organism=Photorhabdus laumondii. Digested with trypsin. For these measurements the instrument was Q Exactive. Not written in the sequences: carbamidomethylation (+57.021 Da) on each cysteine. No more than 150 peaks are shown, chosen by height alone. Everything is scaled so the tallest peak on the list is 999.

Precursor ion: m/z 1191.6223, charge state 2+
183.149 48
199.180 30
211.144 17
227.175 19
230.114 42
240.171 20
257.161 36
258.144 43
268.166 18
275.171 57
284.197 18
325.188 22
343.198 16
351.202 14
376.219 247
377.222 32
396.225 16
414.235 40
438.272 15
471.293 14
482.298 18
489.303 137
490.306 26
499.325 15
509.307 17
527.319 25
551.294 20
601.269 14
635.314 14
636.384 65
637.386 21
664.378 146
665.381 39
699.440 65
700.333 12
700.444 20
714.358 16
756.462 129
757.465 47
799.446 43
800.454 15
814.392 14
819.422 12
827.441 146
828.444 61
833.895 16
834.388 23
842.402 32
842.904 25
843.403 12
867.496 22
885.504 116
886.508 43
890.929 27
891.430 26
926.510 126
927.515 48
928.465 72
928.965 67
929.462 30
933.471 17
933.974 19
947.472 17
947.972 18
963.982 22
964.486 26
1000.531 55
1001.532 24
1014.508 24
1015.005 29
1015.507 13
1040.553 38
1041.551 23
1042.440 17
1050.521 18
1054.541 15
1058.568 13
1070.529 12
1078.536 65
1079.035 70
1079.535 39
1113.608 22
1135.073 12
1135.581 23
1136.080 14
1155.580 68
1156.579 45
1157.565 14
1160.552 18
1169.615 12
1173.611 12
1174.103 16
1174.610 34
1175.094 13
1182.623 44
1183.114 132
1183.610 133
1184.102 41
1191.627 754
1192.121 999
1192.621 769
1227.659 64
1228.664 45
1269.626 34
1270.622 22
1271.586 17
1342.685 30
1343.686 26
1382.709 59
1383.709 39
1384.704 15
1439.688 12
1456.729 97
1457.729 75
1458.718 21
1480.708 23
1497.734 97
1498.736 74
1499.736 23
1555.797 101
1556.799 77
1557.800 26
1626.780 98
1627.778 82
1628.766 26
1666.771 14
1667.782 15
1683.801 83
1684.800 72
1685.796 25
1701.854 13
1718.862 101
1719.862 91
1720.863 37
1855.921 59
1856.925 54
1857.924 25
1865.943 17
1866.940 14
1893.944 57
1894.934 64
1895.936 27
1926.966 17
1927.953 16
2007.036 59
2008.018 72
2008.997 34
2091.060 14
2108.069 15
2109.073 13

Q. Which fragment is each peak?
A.
y2+ +QK 275.17
y3+ +T 376.22
y4+ +I 489.30
y6+ +PI 699.44
y7+ +G 756.46
y8+ +E 885.50
y9+ +D 1000.53
y10+ +L 1113.61
y11+ +N 1227.66
y12+ +D 1342.69
y13+ +N 1456.73
y14+ +V 1555.80
y15+ +Y 1718.86
y16+ +H 1855.92
y16++ 928.47
y17+ +A 1926.97
y17++ 963.98
y18++ +T 1014.51
y20++ +GA 1078.54
y21++ +I 1135.07
b2+ +II 227.18
b3+ +G 284.20
b6+ +ATA 527.32
b7+ +H 664.38
b8+ +Y 827.44
b9+ +V 926.51
b10+ +N 1040.55
b11+ +D 1155.58
b12+ +N 1269.63
b12++ 635.31
b13+ +L 1382.71
b14+ +D 1497.73
b15+ +E 1626.78
b16+ +G 1683.80
b16++ 842.40
b17++ +P 890.93
b18+ +I 1893.94
b18++ 947.47
b19+ +I 2007.04
b20+ +T 2108.07
b20++ 1054.54
y2-H2O+ 257.16
y2-NH3+ 258.14
y4-H2O+ 471.29
y8-H2O+ 867.50
b5-H2O+ 438.27
b6-H2O+ 509.31
b14-NH3+ 1480.71
b16-NH3+ 1666.77
b16-NH3++ 833.90
a2+ 199.18
a6+ 499.33
a7+ 636.38
a8+ 799.45
a18+ 1865.94
precursor-H2O++ 1182.62
precursor-NH3++ 1183.11
precursor++ 1191.63
internal PI-CO 183.15
internal PI 211.14
internal TQ 230.11
internal GPI 268.17
internal ITQ-H2O 325.19
internal ITQ 343.20
y3+ M+1 377.22
y4+ M+1 490.31
a7+ M+1 637.39
b7+ M+1 665.38
y6+ M+1 700.44
y7+ M+1 757.47
a8+ M+1 800.45
b8+ M+1 828.44
b16-NH3++ M+1 834.39
b16++ M+1 842.90
b16++ M+2 843.40
y8+ M+1 886.51
b17++ M+1 891.43
b9+ M+1 927.52
y16++ M+1 928.97
y16++ M+2 929.46
b18++ M+1 947.97
y17++ M+1 964.49
y9+ M+1 1001.53
y18++ M+1 1015.01
y18++ M+2 1015.51
b10+ M+1 1041.55
y20++ M+1 1079.04
y20++ M+2 1079.54
y21++ M+1 1135.58
y21++ M+2 1136.08
b11+ M+1 1156.58
b11+ M+2 1157.57
precursor-NH3++ M+1 1183.61
precursor-NH3++ M+2 1184.10
precursor++ M+1 1192.12
precursor++ M+2 1192.62
y11+ M+1 1228.66
b12+ M+1 1270.62
y12+ M+1 1343.69
b13+ M+1 1383.71
b13+ M+2 1384.70
y13+ M+1 1457.73
y13+ M+2 1458.72
b14+ M+1 1498.74
b14+ M+2 1499.74
y14+ M+1 1556.80
y14+ M+2 1557.80
b15+ M+1 1627.78
b15+ M+2 1628.77
b16-NH3+ M+1 1667.78
b16+ M+1 1684.80
b16+ M+2 1685.80
y15+ M+1 1719.86
y15+ M+2 1720.86
y16+ M+1 1856.93
y16+ M+2 1857.92
a18+ M+1 1866.94
b18+ M+1 1894.93
b18+ M+2 1895.94
y17+ M+1 1927.95
b19+ M+1 2008.02
b19+ M+2 2009.00
b20+ M+1 2109.07

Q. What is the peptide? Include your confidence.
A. IIGATAHYVNDNLDEGPIITQK
Confidence: very high, 99%